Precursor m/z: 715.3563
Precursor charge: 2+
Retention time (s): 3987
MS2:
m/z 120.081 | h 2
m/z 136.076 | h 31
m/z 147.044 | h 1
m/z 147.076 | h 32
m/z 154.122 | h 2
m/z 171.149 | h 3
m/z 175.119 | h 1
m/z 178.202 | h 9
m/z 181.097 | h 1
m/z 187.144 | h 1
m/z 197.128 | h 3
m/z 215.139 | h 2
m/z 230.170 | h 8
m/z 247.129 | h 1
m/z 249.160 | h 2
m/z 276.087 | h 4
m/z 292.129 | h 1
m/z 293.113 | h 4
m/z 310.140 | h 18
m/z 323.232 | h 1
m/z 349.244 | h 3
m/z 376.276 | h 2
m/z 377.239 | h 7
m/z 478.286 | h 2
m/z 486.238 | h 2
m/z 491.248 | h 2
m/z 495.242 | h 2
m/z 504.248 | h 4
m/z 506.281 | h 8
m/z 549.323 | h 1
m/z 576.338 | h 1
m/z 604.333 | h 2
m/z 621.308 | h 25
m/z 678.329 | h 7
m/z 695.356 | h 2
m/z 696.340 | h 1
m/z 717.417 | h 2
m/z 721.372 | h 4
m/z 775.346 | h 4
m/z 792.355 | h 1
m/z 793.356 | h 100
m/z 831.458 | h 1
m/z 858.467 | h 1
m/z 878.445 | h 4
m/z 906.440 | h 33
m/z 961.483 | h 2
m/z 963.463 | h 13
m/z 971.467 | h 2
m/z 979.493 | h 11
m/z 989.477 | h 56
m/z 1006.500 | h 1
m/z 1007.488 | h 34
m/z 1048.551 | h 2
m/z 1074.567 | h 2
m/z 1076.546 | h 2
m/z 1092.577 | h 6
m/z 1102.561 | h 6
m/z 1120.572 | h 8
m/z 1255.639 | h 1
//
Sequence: (+229.16)-FEDGDLTLYQ - very strong, 99%
Mass error: +0.3 ppm
Share of listed intensity explained: 84%
Cleavages seen: 9 of 9
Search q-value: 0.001
Cleavage: one end was not made by the enzyme
Order not shown by the fragments: none
Identified fragments: F immonium at 120.08, Y immonium at 136.08, y1+ at 147.08, int LT-CO at 187.14, int LT-H2O at 197.13, int LT at 215.14, whole tag at 230.17, y2-H2O+ at 292.13, y2-NH3+ at 293.11, y2+ at 310.14, a1+ at 349.24, b1+ at 377.24, a2+ at 478.29, b2+ at 506.28, b3+ at 621.31, b4+ at 678.33, b5-H2O+ at 775.35, b5+ at 793.36, a6+ at 878.45, b6+ at 906.44, a7+ at 979.49, b7-H2O+ at 989.48, b7+ at 1007.49, a8+ at 1092.58, b8-H2O+ at 1102.56, b8+ at 1120.57

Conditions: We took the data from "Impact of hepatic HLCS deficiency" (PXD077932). The biological source of the sample is Mus musculus. Experimental condition: run type: fraction series; material: liver; genotype: Hlcs floxed; time: 24 h fasted; tmt mix: eGFP-injected control and iCre-injected Hlcs liver knockout; fraction: 19. The proteins had been digested by trypsin. These are HCD spectra acquired on Orbitrap Fusion Lumos.